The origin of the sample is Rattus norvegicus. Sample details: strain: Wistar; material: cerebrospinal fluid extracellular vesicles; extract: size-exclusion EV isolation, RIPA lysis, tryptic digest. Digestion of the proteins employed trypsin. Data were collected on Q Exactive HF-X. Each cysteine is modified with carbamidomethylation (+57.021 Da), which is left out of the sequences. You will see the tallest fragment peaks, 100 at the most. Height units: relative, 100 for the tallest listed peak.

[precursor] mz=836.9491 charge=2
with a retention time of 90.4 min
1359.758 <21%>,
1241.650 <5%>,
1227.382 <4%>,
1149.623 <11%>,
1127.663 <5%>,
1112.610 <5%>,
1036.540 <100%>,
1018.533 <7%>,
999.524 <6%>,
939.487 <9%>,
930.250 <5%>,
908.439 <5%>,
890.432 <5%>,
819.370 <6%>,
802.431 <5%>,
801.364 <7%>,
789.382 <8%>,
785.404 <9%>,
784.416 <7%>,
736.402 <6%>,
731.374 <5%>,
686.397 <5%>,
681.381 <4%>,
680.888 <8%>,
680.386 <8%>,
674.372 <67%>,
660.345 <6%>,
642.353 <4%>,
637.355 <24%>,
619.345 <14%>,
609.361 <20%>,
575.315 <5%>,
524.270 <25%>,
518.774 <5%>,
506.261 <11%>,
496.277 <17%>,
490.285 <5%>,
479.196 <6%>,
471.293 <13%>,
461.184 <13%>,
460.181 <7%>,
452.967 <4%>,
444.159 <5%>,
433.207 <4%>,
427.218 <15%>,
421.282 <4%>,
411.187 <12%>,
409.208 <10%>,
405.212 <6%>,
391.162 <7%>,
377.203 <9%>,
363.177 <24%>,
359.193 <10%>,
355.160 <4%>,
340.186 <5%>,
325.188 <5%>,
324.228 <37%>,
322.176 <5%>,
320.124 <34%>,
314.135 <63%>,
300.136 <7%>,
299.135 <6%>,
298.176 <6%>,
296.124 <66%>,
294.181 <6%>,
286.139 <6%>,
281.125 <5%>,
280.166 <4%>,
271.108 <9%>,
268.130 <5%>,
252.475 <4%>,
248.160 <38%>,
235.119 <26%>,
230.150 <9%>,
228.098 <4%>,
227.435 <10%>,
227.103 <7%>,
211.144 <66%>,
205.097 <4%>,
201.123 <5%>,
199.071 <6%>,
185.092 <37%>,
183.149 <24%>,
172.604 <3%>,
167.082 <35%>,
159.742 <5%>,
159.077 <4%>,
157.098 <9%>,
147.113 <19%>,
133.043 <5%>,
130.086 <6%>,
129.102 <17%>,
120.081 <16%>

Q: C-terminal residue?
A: K, lysine.

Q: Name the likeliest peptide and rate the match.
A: PSEPLLPHQPSLETK
Assignment confidence: 0.99

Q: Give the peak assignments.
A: 1036.540 y9 | 674.372 y6 | 211.144 int PL | 296.124 b3-H2O | 314.135 b3 | 248.160 y2 | 185.092 b2 | 324.228 int PLL | 167.082 b2-H2O | 235.119 int PH | 524.270 b5 | 363.177 int PHQ | 183.149 int PL-CO | 637.355 b6 | 1359.758 y12 | 609.361 a6 | 147.113 y1 | 129.102 y1-H2O | 496.277 a5 | 427.218 int SEPL | 619.345 b6-H2O | 411.187 b4 | 1149.623 y10 | 506.261 b5-H2O | 359.193 y3-H2O | 377.203 y3 | 157.098 a2 | 230.150 y2-H2O | 785.404 y7-NH3 | 939.487 y8 | 680.888 y12^2+ M+1 | 680.386 y12^2+ | 1018.533 y9-H2O | 227.103 int EP | 784.416 y7-H2O | 999.524 b9 | 660.345 int PHQPSL | 286.139 a3 | 298.176 int PSL | 130.086 y1-NH3 | 802.431 y7 | 340.186 int EPL | 201.123 int SL | 518.774 y9^2+ | 575.315 y10^2+ | 322.176 int EPL-H2O | 686.397 int PLLPHQ | 490.285 y4 | 421.282 int PLLP | 280.166 int PSL-H2O

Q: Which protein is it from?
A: Band 3 anion transport protein (Slc4a1, P23562), residues 198 to 212 (shared; other genes: 1).